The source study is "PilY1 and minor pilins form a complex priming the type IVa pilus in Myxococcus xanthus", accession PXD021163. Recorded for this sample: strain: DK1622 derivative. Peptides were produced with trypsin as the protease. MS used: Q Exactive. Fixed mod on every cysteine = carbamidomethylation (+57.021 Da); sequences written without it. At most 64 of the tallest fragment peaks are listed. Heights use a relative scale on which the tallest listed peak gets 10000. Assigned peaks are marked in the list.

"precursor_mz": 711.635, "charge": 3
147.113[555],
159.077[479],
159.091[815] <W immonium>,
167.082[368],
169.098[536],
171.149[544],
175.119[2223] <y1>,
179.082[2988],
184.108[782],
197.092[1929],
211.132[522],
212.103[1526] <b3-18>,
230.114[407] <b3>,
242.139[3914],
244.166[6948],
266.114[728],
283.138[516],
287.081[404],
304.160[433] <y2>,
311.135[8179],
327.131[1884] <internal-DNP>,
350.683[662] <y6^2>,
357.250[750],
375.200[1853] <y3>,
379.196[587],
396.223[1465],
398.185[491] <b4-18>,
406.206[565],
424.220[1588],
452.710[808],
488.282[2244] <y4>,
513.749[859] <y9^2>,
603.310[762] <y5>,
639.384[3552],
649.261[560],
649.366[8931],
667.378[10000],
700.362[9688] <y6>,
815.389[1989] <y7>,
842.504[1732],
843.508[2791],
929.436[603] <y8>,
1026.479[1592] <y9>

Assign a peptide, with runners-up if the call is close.
AGTWGSCGTDNPNDPDIAER, probability 99%

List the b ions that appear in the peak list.
b3.

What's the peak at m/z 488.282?
Ion: y4. m/z: 488.282. Corresponds to the last 4 residues (IAER), charge 1+.

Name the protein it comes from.
Lipoprotein (MXAN_2660, Q1D8Z4), residues 413 to 432.